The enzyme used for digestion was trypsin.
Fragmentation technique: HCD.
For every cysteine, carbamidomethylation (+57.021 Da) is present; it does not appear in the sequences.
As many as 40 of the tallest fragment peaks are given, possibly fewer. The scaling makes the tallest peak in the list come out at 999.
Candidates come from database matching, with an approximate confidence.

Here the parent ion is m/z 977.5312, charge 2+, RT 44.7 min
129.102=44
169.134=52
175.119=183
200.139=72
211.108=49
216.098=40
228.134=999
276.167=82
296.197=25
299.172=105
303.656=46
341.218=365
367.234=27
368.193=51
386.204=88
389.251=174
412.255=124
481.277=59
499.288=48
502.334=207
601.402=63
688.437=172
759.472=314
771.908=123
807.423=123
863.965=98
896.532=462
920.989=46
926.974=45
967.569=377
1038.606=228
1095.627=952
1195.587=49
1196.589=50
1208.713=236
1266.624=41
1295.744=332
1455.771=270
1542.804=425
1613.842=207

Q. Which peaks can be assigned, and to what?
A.
mz,ion
175.12,y1 +R
276.17,y2 +T
389.25,y3 +L
502.33,y4 +I
601.40,y5 +V
688.44,y6 +S
759.47,y7 +A
896.53,y8 +H
967.57,y9 +A
1038.61,y10 +A
1095.63,y11 +G
1208.71,y12 +L
1295.74,y13 +S
1455.77,y14 +C
1542.80,y15 +S
771.91,y15++
1613.84,y16 +A
807.42,y16++
863.97,y17++ +I
920.99,y18++ +N
228.13,b2 +IN
341.22,b3 +I
412.26,b4 +A
499.29,b5 +S
1195.59,b12
1266.62,b13 +A
211.11,b2-NH3
481.28,b5-H2O
200.14,a2
299.17,internal NIA
386.20,internal NIAS
1196.59,b12 isotope

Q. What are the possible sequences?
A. INIASCSLGAAHASVILTR
How sure: secure
Alternative assignments: none in contention

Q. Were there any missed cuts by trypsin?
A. No.

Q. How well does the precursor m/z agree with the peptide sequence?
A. Against the calculated m/z of 977.5306, the error is +0.6 ppm.

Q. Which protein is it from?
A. Isobutyryl-CoA dehydrogenase, mitochondrial (ACAD8, Q9UKU7, Homo sapiens), residues 278 to 296.